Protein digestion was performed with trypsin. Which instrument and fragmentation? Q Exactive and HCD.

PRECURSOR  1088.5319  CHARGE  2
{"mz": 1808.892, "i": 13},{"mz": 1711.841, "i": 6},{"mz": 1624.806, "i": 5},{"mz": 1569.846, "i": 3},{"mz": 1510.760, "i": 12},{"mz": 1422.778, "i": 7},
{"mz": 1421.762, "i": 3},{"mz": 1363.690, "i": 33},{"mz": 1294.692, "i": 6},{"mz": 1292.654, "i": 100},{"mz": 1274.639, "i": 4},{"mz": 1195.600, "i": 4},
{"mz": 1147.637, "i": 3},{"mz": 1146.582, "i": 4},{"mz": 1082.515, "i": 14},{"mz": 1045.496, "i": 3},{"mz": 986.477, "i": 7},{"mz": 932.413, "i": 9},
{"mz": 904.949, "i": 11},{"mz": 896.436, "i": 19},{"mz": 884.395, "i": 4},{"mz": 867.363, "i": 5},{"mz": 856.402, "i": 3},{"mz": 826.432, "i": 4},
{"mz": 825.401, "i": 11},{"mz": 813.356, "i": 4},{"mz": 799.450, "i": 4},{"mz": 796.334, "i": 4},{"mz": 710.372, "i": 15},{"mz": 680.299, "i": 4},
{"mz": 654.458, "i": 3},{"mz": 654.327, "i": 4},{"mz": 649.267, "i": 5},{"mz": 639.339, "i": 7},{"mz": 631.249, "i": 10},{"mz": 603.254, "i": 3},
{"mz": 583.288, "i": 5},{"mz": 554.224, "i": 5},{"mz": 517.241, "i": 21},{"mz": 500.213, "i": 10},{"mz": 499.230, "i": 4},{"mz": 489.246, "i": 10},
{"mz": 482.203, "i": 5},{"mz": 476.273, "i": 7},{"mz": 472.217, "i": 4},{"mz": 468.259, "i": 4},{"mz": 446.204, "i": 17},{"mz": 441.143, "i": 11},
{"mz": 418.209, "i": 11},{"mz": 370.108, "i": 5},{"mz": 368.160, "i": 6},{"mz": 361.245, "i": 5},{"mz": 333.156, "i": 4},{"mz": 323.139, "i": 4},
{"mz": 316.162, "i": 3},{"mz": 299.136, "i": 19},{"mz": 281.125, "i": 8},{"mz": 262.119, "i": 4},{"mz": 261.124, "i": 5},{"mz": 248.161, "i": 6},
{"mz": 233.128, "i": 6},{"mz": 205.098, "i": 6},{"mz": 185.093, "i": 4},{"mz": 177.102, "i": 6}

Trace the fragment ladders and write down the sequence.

Precursor: m/z 1088.5319; charge: 2+; neutral mass: 2175.049 Da.

The y series goes from the C-terminus, and its starting value is water plus a proton (19.018):
y2 248.161: +229.143 = a gap that may be K + T (this step gives no order)
y3 361.245: +113.084 = L/I
y4 476.273: +115.028 = D
y5 639.339: +163.066 = Y
y6 710.372: +71.033 = A
y7 825.401: +115.029 = D
y8 896.436: +71.035 = A
y9 1082.515: +186.079 = W
y10 1195.600: +113.085 = L/I
y11 1292.654: +97.054 = P
y12 1363.690: +71.036 = A
y13 1510.760: +147.070 = F
y14 1624.806: +114.046 = N
y15 1711.841: +87.035 = S
y16 1808.892: +97.051 = P
From the final y ion to the whole peptide (MH+): 367.16 = an unassigned stretch

From a start of one proton (1.007), the b ions read from the N-terminal end:
b2 205.098: +204.091 = a gap that may be F + G (this step gives no order)
b3 368.160: +163.062 = Y
b? 813.356: +445.196 = an unassigned stretch
b? 884.395: +71.039 = A

That gives <204.091>YPSNFAPLWADAYDL<229.143>; these steps do not settle the rest. I and L are not distinguished.

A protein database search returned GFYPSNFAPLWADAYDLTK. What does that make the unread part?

GF accounts for the 204.091 gap (calc. 204.090).
TK accounts for the 229.143 gap (calc. 229.143).
Its calculated mass is 2175.031 Da, and the precursor gives 2175.049.

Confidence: 90%
Peak annotations:
* 177.102 = a2
* 185.093 = internal-PS
* 205.098 = b2
* 233.128 = internal-YP-CO
* 248.161 = y2
* 261.124 = internal-YP
* 262.119 = internal-NF
* 281.125 = internal-PSN-H2O
* 299.136 = internal-PSN
* 333.156 = internal-NFA
* 361.245 = y3
* 368.160 = b3
* 446.204 = internal-PSNF
* 468.259 = internal-APLW
* 476.273 = y4
* 517.241 = internal-PSNFA
* 583.288 = internal-PLWAD
* 639.339 = y5
* 649.267 = b6-NH3
* 654.327 = internal-PLWADA
* 710.372 = y6
* 796.334 = b7-NH3
* 813.356 = b7
* 825.401 = y7
* 856.402 = a8
* 867.363 = b8-NH3
* 884.395 = b8
* 896.436 = y8
* 904.949 = y16²⁺
* 986.477 = y17²⁺
* 1082.515 = y9
* 1195.600 = y10
* 1274.639 = y11-H2O
* 1292.654 = y11
* 1363.690 = y12
* 1510.760 = y13
* 1624.806 = y14
* 1711.841 = y15
* 1808.892 = y16